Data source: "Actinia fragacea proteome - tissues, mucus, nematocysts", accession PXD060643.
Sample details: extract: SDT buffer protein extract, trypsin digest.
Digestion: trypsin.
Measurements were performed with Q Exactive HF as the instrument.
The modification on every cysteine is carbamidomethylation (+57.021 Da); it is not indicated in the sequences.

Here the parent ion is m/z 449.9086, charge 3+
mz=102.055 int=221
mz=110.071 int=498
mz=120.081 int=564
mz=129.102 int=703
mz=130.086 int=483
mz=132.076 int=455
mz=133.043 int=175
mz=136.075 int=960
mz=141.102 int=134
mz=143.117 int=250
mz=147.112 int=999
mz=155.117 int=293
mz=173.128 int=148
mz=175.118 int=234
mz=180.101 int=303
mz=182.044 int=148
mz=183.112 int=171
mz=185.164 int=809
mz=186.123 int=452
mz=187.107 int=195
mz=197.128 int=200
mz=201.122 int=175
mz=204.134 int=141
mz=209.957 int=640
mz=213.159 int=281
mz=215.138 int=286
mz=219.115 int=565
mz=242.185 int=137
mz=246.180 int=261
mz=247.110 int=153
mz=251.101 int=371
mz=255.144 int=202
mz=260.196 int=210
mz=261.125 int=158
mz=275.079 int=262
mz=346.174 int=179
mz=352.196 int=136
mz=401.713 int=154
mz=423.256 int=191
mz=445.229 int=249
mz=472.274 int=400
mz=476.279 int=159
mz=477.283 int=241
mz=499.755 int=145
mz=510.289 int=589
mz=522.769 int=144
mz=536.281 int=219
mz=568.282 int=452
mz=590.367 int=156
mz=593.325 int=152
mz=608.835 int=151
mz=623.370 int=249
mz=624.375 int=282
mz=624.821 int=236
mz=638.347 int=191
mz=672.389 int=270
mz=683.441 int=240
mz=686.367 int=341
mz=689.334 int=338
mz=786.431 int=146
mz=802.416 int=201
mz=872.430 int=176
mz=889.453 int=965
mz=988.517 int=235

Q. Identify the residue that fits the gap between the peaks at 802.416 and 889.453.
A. The two peaks differ by 87.037; this matches serine (S), residue mass 87.032.

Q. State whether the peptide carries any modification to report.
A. Yes, the following: oxidation on M3.

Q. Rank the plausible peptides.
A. VLM[Oxidation]VSICRPEK - 99%

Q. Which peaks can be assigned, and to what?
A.
102.06,immonium E
129.10,y1-18
130.09,y1-17
133.04,immonium C(cam)
147.11,y1
185.16,a2
187.11,y3(2+)
213.16,b2
401.71,y6(2+)
445.23,y7(2+)
536.28,y9-64(2+)
568.28,y9(2+)
624.82,y10(2+)
689.33,y5
802.42,y6
872.43,y7-17
889.45,y7
988.52,y8

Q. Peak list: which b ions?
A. b2.

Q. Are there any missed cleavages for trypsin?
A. No site was missed.